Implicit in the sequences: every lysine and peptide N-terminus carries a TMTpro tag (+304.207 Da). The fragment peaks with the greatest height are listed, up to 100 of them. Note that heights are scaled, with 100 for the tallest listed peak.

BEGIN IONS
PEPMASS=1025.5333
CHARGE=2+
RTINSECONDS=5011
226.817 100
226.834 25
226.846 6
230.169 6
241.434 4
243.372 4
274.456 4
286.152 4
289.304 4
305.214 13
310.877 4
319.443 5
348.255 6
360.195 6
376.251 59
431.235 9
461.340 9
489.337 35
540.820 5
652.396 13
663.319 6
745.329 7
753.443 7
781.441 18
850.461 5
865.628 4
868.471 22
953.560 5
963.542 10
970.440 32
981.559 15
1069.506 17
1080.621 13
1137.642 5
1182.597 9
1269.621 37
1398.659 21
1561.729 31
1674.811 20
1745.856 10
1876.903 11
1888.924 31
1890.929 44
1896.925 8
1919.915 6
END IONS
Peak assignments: 286.152 -> y2-NH3 | 305.214 -> cleaved tag | 348.255 -> a1 | 360.195 -> y3 | 376.251 -> b1 | 431.235 -> y4 | 461.340 -> a2 | 489.337 -> b2 | 652.396 -> b3 | 663.319 -> y6 | 753.443 -> a4 | 781.441 -> b4 | 850.461 -> b5-H2O | 868.471 -> b5 | 953.560 -> a6 | 963.542 -> b6-H2O | 970.440 -> y9 | 981.559 -> b6 | 1069.506 -> y10 | 1080.621 -> b7 | 1137.642 -> b8 | 1182.597 -> y11 | 1269.621 -> y12 | 1398.659 -> y13 | 1561.729 -> y14 | 1674.811 -> y15
Candidate sequences:
- AIYESLVGSYMTAGQR (prob. 0.99)
Modifications: only the fixed ones; Theoretical neutral mass: 2049.0526 Da; Error: -0.3 ppm; Bond coverage: 11 of 15; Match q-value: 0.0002; Protein match: Succinylglutamic semialdehyde dehydrogenase (astD, Q6MRF6); Neutral mass: 2049.052 Da; Order not shown by the fragments: S9-Y10, M11-T12, G14-R16

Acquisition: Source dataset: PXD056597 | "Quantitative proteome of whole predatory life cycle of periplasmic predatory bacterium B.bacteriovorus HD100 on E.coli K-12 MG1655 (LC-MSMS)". Taxonomy: Bdellovibrio bacteriovorus HD100. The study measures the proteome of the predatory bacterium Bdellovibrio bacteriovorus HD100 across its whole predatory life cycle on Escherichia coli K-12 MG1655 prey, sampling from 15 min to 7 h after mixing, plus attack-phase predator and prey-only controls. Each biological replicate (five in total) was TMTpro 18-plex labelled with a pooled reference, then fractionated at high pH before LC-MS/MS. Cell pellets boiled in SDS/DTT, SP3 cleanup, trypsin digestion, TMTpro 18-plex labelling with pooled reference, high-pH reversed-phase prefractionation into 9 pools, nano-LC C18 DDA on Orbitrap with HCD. The sample: strain: HD100 and K-12 MG1655; material: cell pellet; genotype: wild type; medium: Ca/HEPES buffer. The digestion used trypsin. The instrument was Orbitrap Fusion Lumos.